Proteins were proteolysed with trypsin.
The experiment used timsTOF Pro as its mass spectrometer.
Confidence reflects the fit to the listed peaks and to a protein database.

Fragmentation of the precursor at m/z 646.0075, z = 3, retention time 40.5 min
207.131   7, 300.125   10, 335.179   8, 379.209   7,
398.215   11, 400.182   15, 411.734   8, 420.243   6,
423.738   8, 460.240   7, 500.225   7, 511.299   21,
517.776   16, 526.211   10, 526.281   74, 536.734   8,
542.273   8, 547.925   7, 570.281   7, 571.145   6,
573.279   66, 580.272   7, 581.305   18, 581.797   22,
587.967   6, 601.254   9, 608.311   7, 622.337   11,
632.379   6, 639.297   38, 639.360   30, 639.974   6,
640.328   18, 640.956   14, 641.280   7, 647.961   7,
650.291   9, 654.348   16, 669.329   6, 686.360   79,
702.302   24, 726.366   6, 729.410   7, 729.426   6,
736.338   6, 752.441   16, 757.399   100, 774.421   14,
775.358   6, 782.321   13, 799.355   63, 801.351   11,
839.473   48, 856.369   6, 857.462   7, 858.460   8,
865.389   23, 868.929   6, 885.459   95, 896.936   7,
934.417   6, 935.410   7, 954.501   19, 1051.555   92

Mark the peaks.
y3 = 398.215, y4 = 511.299, y5 = 639.360, y6 = 752.441, y7 = 839.473, y7++ = 420.243, y8 = 954.501, y9 = 1051.555, y9++ = 526.281, b4 = 573.279, b5 = 686.360, b6 = 757.399, b7 = 885.459, y5-NH3 = 622.337, y10-H2O++ = 581.305, y10-NH3++ = 581.797, a6 = 729.410, a7 = 857.462, prec-NH3+++ = 640.328, int(QIH) = 379.209, int(PDSIQI) = 654.348

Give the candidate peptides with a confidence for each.
TRWELAQPDSIQIHNK 0.99

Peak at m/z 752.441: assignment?
Peak m/z 752.441 -> y6: the last 6 residues (IQIHNK), charge 1+.

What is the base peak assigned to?
The signal at m/z 757.399 is annotated b6: the first 6 residues (TRWELA), charge 1+.